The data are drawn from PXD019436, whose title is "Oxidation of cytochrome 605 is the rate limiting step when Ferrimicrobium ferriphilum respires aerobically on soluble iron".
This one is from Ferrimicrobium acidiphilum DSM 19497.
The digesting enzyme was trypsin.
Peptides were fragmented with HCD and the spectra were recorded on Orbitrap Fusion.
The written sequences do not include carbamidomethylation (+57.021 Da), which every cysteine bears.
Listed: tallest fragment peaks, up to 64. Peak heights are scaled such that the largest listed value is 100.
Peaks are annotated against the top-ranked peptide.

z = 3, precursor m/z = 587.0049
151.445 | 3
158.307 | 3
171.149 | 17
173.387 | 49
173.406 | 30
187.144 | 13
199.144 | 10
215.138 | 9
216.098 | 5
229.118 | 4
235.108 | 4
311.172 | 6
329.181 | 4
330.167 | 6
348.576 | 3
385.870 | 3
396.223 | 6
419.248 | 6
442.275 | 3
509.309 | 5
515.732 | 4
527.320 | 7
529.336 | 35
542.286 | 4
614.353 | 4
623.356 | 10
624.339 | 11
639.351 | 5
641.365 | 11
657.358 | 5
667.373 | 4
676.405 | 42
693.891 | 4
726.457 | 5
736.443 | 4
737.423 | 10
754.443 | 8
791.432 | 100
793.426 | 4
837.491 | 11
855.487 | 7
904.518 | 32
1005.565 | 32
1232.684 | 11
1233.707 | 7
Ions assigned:
  529.336 y5
  676.405 y6 +F
  791.432 y7 +D
  396.223 y7^2+
  904.518 y8 +I
  1005.565 y9 +T
  1232.684 y12 +GGI
  199.144 b2 +VV
  527.320 b5 +NTL
  641.365 b7 +GG
  754.443 b8 +I
  855.487 b9 +T
  509.309 b5-H2O
  623.356 b7-H2O
  624.339 b7-NH3
  736.443 b8-H2O
  737.423 b8-NH3
  837.491 b9-H2O
  171.149 a2
  726.457 a8
  187.144 internal TL-CO
  215.138 internal TL
  216.098 internal NT
  229.118 internal ID
  311.172 internal NTL-H2O
  329.181 internal NTL
  330.167 internal TID
Matches:
* VVNTLGGITIDFPTALK (99%)
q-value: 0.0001 | From protein: Putative transcriptional regulator YvhJ (yvhJ, A0A0D8FXJ1) | Organism: Ferrimicrobium acidiphilum | Order not shown by the fragments: N3-L5, P13-K17